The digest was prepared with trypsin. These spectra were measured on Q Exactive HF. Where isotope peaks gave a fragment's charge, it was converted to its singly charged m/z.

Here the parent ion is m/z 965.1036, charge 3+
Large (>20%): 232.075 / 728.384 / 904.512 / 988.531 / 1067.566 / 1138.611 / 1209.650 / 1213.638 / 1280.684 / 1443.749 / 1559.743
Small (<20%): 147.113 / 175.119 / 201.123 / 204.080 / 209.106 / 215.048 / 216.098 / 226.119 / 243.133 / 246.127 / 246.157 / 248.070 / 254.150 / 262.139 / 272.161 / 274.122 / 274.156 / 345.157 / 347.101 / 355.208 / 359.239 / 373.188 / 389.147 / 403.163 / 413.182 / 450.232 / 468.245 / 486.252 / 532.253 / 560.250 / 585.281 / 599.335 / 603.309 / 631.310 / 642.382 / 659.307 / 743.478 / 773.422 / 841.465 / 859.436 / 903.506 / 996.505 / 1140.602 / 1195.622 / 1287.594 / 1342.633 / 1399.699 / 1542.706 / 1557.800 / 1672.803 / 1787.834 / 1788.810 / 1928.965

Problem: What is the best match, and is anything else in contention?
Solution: {"AC(+57.02)IENGTSC(+57.02)IDIC(+57.02)GEPQFLELMHAK": "99%"}

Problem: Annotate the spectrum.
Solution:
- y1+, 147.113
- y2-NH3+, 201.123
- a2+, 204.080
- b2+, 232.075
- b3+, 345.157
- C(+57.02)GE internal, 347.101
- y3+, 355.208
- PQF internal, 373.188
- C(+57.02)ID internal, 389.147
- C(+57.02)IE internal, 403.163
- y4+, 486.252
- y5+, 599.335
- y6+, 728.384
- y7+, 841.465
- y8+, 988.531
- y10-H2O+, 1195.622
- y10+, 1213.638
- y12+, 1399.699
- y13-NH3+, 1542.706
- y13+, 1559.743
- y14+, 1672.803
- y15+, 1787.834

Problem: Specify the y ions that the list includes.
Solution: y1, y3, y4, y5, y6, y7, y8, y10, y12, y13, y14 and y15.

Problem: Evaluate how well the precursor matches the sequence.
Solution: From the calculated m/z, 965.1044, an error of -0.9 ppm follows.